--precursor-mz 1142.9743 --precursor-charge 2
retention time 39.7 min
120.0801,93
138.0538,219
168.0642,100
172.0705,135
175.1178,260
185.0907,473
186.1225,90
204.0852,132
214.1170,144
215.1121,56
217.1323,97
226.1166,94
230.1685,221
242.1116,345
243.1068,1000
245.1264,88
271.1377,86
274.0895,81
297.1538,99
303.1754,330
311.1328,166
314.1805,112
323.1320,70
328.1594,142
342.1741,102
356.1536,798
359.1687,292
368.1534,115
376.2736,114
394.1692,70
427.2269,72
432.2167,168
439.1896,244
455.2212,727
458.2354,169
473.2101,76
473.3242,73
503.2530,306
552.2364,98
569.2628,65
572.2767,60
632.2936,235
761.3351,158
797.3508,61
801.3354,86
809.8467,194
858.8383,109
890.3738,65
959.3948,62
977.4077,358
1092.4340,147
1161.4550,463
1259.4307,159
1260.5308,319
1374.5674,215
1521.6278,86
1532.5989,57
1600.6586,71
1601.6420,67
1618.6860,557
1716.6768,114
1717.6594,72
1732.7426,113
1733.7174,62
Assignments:
Imm-F	120.0801
internal GN	172.0705
y1	175.1178
b2	185.0907
a3	214.1170
internal PF-CO	217.1323
b3	242.1116
internal AGN	243.1068
internal PF	245.1264
internal GNV	271.1377
y2	303.1754
a4	328.1594
internal AGNV	342.1741
b4	356.1536
internal NPF	359.1687
a5	427.2269
y3	432.2167
b5	455.2212
internal VNPF	458.2354
internal NPFN	473.2101
y4	503.2530
b6-NH3	552.2364
b6	569.2628
y5	632.2936
y6	761.3351
y14-H3PO4++	809.8467
y14++	858.8383
y7	890.3738
y8-H2O	959.3948
y8	977.4077
y9	1092.4340
y10-H3PO4	1161.4550
y10	1259.4307
y11-H3PO4	1260.5308
y12-H3PO4	1374.5674
y13-H3PO4	1521.6278
y14-H3PO4	1618.6860
ID: [Acetyl]-AAGNVNPFNVS[Phospho]DSEEEAEQR
P(correct): 0.99
Calculated mass: 2283.9281 Da | Explained intensity: 77% | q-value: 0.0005 | From protein: RAB11-binding protein RELCH homolog (relch, Q6P6Y1) | Protein positions: 2-21 | Organism: Danio rerio | Order taken from the database: A1-A2, P7-V10

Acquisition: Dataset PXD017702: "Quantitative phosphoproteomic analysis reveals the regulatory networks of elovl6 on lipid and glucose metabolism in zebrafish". The sample under study is from Danio rerio. Sample details: material: liver; extract: IMAC phosphopeptide enrichment; tmt mix: wild type and elovl6 knockout livers. Digestion enzyme: trypsin. Instrument: Q Exactive Plus, HCD.